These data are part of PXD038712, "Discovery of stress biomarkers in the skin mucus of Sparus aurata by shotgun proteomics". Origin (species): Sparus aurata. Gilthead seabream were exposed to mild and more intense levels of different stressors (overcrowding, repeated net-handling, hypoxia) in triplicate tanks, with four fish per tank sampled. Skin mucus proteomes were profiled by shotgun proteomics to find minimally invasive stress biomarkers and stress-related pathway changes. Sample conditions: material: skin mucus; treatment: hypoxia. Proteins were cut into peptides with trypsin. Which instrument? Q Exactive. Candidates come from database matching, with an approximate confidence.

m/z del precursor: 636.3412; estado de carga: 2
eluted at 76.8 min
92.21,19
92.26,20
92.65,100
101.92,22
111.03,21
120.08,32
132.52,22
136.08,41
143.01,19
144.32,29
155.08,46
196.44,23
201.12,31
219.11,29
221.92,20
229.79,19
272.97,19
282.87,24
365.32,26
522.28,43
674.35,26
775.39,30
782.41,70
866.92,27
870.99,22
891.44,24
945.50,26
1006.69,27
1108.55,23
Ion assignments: y7 782.41; b2 219.11; imm. F 120.08
First choice: AFSALPIGPDQR
Reliability: 0.60
Observed mass: 1270.668 Da